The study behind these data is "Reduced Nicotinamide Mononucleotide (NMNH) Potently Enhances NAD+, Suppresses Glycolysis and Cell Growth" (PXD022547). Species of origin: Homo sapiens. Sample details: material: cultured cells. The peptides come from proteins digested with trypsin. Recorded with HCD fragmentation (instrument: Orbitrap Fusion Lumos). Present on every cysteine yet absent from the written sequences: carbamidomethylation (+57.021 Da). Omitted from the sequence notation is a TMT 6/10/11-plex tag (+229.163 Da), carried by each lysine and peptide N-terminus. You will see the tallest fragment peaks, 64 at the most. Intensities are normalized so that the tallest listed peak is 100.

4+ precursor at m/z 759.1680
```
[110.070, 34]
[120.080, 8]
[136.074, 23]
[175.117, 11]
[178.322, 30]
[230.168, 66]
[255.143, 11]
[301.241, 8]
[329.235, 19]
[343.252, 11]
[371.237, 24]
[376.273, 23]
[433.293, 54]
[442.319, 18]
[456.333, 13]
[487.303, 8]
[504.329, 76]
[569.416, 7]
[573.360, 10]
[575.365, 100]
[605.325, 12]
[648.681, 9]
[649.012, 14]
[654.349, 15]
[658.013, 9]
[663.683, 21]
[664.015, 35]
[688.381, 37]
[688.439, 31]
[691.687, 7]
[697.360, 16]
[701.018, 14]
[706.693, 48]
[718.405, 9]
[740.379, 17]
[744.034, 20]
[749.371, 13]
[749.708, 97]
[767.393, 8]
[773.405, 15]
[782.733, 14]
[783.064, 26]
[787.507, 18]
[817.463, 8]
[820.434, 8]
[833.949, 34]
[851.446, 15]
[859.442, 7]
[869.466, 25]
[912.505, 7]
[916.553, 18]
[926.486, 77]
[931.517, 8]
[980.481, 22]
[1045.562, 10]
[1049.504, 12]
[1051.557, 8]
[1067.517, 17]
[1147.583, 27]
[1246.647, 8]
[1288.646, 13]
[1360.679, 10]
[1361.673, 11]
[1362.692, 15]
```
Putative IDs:
- VIMDYESLEKANHEEVLAAGK [secure]
Molecular formula: C126[13C]12H224N29[15N]3O41S
Mass error: -1.1 ppm
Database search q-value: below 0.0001
Taxon: Homo sapiens
Precursor neutral mass: 3032.643 Da
Order not shown by the fragments: L8-K10
Explained peaks: {"376.27": "y1", "433.29": "y2", "504.33": "y3", "575.37": "y4", "688.44": "y5", "787.51": "y6", "916.55": "y7", "329.24": "b1", "442.32": "b2", "573.36": "b3", "688.38": "b4", "851.45": "b5", "980.48": "b6", "1067.52": "b7", "833.95": "b10++", "869.47": "b11++", "926.49": "b12++", "663.68": "b13+++", "706.69": "b14+++", "749.71": "b15+++", "782.73": "b16+++", "820.43": "b17+++", "487.30": "y3-NH3", "1049.50": "b7-H2O", "301.24": "a1", "110.07": "imm. H", "136.07": "imm. Y", "230.17": "intact tag", "664.02": "b13+++ M+1", "783.06": "b16+++ M+1"}